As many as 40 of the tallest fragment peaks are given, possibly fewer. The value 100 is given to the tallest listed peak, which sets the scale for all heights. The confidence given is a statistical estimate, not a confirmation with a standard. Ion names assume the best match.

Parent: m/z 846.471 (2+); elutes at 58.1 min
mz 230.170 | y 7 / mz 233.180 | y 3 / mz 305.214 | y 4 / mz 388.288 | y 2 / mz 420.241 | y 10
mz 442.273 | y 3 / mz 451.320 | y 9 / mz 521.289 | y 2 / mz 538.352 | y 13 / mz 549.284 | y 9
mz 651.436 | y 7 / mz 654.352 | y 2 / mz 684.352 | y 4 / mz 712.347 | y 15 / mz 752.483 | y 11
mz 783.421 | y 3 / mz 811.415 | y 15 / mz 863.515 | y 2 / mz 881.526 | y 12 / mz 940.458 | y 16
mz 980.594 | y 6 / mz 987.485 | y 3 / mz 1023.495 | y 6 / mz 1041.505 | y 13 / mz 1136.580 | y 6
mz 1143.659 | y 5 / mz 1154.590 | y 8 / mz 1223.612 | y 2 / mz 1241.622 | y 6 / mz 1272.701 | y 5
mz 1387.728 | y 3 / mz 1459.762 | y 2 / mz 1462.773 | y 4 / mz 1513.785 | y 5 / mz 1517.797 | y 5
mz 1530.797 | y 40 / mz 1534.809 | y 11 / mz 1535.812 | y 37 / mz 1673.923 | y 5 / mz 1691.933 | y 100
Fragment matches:
* 305.21 = tag ion
* 420.24 = b1
* 451.32 = y1
* 521.29 = a2
* 538.35 = y2
* 549.28 = b2
* 651.44 = y3
* 684.35 = a3
* 712.35 = b3
* 752.48 = y4
* 783.42 = a4
* 811.42 = b4
* 863.52 = y5-H2O
* 881.53 = y5
* 940.46 = b5
* 980.59 = y6
* 1023.50 = b6-H2O
* 1041.51 = b6
* 1136.58 = b7-H2O
* 1143.66 = y7
* 1154.59 = b7
* 1223.61 = b8-H2O
* 1241.62 = b8
* 1272.70 = y8
* 1691.93 = prec
Ranking:
1. [TMTpro]-DEYVETLSK[TMTpro] (confidence 99%)
Molecular formula: C63[13C]14H124N12[15N]4O25
Monoisotopic mass: 1690.9275 Da
Intensity explained: 69%
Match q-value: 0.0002
Protein match: Vacuolar protein sorting-associated protein 52 homolog (Vps52, O55166)
Precursor neutral mass: 1690.927 Da

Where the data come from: The material is from Rattus norvegicus. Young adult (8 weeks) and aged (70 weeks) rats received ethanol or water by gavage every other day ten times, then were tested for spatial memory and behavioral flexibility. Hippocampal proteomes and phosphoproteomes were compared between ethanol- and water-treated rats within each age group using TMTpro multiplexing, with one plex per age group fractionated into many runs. Proteolysis was carried out with trypsin. Analysis was carried out on Q Exactive HF.